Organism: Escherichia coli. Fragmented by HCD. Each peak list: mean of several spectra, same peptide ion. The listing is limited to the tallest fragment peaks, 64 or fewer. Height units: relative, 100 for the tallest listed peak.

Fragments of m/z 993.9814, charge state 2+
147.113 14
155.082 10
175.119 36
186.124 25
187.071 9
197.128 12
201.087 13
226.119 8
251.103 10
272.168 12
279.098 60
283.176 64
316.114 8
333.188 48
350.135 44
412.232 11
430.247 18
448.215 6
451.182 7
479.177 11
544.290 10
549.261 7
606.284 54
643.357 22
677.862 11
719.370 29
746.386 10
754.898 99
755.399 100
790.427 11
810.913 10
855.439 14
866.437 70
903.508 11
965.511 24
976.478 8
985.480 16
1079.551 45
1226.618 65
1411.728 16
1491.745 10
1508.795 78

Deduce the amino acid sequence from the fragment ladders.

Since the precursor at m/z 993.9814 has charge 2+, its neutral mass is 1985.948 Da.

Starting from water plus a proton (19.018), the y series reads from the C-terminus:
y1 175.119: +156.101 = R
y3 333.188: +158.069 = tentatively A + S, or G + T, order unknown
y4 448.215: +115.027 = D
y5 549.261: +101.046 = T
y6 606.284: +57.023 = G
y7 719.370: +113.086 = L/I
y8 866.437: +147.067 = F
y9 965.511: +99.074 = V
y10 1079.551: +114.040 = N
y11 1226.618: +147.067 = F
y13 1411.728: +185.110 = tentatively G + K, order unknown
y14 1508.795: +97.067 = P
Delta mass, final y ion to intact peptide (MH+): 478.16 = a gap of unknown composition

The b-ion series, read from the N-terminus, with a start of 1.007 (one proton):
b2 279.098: +278.091 = tentatively D + Y, or F + M, or M + M(+15.99), order unknown
b3 350.135: +71.037 = A
b4 479.177: +129.042 = E

These steps get as far as [gap 278.091]AEP[gap 185.110]FNVFLGTD[gap 158.069]R, leaving the gaps open. I and L are not distinguished.

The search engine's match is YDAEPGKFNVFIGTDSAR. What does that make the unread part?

YD accounts for the 278.091 gap (calc. 278.090).
GK accounts for the 185.110 gap (calc. 185.116).
SA accounts for the 158.069 gap (calc. 158.069).
Its calculated mass is 1985.948 Da, and the precursor gives 1985.948.

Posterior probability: 0.99
Identified fragments: 755.399 is y(14)++ 13C, 754.898 is y(14)++, 1508.795 is y(14), 866.437 is y(8), 1226.618 is y(11), 283.176 is int PGK, 279.098 is b(2), 606.284 is y(6), 333.188 is y(3), 1079.551 is y(10), 350.135 is b(3), 175.119 is y(1), 719.370 is y(7), 186.124 is int GK, 965.511 is y(9), 643.357 is int PGKFNV, 430.247 is int PGKF, 1411.728 is y(13), 201.087 is int AE, 479.177 is b(4), 677.862 is y(12)++, 155.082 is int PG, 251.103 is a(2), 544.290 is int PGKFN, 746.386 is y(14)-NH3++, 810.913 is y(15)-NH3++, 187.071 is int DA, 316.114 is int DAE, 549.261 is y(5), 451.182 is a(4), 448.215 is y(4)